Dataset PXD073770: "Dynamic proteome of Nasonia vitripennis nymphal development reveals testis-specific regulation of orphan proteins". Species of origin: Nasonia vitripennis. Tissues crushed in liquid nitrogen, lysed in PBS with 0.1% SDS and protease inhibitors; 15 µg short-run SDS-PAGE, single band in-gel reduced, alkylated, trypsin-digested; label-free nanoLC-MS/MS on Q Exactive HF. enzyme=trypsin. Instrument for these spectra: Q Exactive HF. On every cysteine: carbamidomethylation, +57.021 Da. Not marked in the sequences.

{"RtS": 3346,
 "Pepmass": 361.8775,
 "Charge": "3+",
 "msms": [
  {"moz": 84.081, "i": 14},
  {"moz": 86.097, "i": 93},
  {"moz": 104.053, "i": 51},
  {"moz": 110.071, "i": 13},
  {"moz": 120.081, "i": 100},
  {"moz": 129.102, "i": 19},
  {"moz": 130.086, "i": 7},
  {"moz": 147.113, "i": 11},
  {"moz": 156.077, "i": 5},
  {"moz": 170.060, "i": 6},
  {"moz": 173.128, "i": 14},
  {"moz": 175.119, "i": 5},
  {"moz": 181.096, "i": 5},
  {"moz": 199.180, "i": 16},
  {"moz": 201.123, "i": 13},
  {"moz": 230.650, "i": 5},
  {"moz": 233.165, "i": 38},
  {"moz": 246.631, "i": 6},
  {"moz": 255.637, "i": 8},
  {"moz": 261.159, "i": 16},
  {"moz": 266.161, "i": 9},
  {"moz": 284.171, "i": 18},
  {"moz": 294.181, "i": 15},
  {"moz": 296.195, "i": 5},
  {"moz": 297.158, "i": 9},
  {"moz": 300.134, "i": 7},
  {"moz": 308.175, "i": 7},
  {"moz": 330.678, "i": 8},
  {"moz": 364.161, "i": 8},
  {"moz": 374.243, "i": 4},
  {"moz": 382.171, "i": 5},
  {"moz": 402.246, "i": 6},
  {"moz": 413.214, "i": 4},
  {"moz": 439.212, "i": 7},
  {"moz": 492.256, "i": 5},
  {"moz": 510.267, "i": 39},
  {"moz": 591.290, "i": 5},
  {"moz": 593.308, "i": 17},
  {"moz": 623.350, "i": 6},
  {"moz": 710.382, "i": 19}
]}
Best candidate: FLLSLPEHK (firm, 99%)
Formula: C52H82N12O13
Theoretical neutral mass: 1082.6124 Da
Share of listed intensity explained: 72%
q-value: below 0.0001
Protein's organism: Nasonia vitripennis
Order not fixed by the main ion series: F1-L2
Interpreted peaks:
| m/z | ion |
|---|---|
| 147.113 | y1 +K |
| 284.171 | y2 +H |
| 413.214 | y3 +E |
| 510.267 | y4 +P |
| 255.637 | y4^2 |
| 623.350 | y5 +L |
| 710.382 | y6 +S |
| 261.159 | b2 +FL |
| 374.243 | b3 +L |
| 129.102 | y1-18 |
| 130.086 | y1-17 |
| 266.161 | y2-18 |
| 492.256 | y4-18 |
| 246.631 | y4-18^2 |
| 233.165 | a2 |
| 173.128 | internal-LS-28 |
| 201.123 | internal-LS |
| 364.161 | internal-PEH |
| 84.081 | K-17 immonium |
| 86.097 | L/I immonium |
| 110.071 | H immonium |
| 120.081 | F immonium |